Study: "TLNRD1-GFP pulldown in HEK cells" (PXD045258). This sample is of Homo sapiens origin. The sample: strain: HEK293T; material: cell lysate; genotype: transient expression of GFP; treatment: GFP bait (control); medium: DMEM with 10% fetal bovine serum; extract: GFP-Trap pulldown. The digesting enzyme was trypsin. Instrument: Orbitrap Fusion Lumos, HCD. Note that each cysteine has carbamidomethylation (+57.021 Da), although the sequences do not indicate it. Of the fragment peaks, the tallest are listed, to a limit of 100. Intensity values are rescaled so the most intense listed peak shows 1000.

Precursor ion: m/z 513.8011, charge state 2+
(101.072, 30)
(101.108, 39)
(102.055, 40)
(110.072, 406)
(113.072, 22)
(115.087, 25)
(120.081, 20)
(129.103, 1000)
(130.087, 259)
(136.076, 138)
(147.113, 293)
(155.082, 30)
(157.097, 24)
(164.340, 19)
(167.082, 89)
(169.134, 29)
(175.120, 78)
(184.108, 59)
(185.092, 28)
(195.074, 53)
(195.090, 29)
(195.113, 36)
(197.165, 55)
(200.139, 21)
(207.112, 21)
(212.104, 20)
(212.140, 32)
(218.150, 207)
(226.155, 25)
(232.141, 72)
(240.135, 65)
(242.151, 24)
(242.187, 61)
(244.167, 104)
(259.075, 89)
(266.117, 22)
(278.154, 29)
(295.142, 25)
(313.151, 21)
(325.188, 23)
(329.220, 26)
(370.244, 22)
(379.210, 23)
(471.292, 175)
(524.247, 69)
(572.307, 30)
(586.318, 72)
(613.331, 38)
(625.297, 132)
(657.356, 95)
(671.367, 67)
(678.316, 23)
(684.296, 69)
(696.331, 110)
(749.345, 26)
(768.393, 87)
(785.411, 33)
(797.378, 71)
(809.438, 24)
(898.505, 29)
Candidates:
- KLQAN[+0.9840]GPVAK (0.99)
Monoisotopic mass: 1025.5869 Da | Mass error: +0.7 ppm | Intensity explained: 51% | Source protein: Nucleolar and coiled-body phosphoprotein 1 (NOLC1, Q14978) | Position in protein: 67-76 | Taxon: Homo sapiens | Residues the ladder does not order: P7-V8
Assignments:
mz,ion
101.072,immonium Q
101.108,a1
129.103,y1-H2O
130.087,y1-NH3
147.113,y1
200.139,y2-H2O
218.150,y2
242.187,b2
325.188,internal GPVA
370.244,b3
471.292,y5
586.318,y6
613.331,b6
657.356,y7
768.393,y8-NH3
785.411,y8
898.505,y9